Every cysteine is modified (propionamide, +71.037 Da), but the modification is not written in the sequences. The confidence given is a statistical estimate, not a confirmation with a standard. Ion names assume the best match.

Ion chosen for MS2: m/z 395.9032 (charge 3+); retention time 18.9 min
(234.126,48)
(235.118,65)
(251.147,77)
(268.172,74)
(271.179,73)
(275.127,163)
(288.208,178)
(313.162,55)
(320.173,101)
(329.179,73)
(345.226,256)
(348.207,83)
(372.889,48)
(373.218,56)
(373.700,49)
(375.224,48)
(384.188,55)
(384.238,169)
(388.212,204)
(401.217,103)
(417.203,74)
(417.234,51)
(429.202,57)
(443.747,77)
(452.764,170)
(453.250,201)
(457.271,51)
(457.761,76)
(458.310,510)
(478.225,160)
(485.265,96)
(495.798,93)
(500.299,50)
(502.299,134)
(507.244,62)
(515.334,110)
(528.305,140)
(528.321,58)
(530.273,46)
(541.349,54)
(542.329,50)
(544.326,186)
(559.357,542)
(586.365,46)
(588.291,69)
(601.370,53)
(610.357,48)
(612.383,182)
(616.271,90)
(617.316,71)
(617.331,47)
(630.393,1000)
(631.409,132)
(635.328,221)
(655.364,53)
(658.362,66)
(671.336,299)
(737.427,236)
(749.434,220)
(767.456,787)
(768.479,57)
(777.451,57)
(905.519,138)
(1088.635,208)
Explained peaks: 345.226 y3, 458.310 y4, 559.357 y5, 630.393 y6, 767.456 y7, 452.764 y8 2+, 541.349 y5-H2O, 542.329 y5-NH3, 271.179 y5-H2O 2+, 612.383 y6-H2O, 375.224 y7-H2O 2+, 500.299 y9-H2O 2+, 275.127 internal HH, 348.207 internal PLH, 388.212 internal LHH, 485.265 internal PLHH
Putative IDs:
- APLHHATLLGR [0.99]
Mods: none
Share of listed intensity explained: 47%
Bonds covered: 6 of 10
From protein: Arf-GAP with coiled-coil, ANK repeat and PH domain-containing protein 3 (ACAP3, Q96P50)
Taxon: Homo sapiens
Measured neutral mass: 1184.688 Da

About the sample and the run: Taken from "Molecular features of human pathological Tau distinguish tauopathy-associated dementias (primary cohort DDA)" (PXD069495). The sample was sourced from Homo sapiens. Recorded for this sample: material: cerebral cortex; clinical group: chronic traumatic encephalopathy; extract: sarkosyl-insoluble fraction. Digested with trypsin. Tandem mass spectra were obtained on timsTOF Pro.